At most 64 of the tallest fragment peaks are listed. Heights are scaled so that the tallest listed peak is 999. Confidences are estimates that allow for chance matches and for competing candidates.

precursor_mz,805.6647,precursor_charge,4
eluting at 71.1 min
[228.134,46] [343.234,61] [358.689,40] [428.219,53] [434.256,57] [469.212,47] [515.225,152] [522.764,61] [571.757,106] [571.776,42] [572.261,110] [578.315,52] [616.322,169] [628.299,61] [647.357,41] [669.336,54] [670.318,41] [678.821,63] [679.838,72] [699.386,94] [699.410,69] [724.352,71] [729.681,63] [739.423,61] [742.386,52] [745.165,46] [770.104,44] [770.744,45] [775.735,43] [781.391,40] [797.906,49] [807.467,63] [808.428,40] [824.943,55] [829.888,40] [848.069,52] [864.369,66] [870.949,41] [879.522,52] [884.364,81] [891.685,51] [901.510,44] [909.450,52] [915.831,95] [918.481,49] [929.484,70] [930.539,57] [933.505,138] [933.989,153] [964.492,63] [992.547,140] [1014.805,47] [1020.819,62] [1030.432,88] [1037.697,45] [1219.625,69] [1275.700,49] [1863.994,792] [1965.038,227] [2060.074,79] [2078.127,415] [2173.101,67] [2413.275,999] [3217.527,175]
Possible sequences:
* M[Oxidation]NQYETVFILTPVLSDVQM[Oxidation]KEAVEKFK - 0.60
Precursor neutral mass: 3218.630 Da
Fragment ions: 864.369 -> b7-H2O+ | 1863.994 -> y16+ | 1965.038 -> y17+ | 2060.074 -> y18-H2O+ | 2078.127 -> y18+

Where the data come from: Digestion of the proteins employed trypsin. The peptides were measured on timsTOF Pro.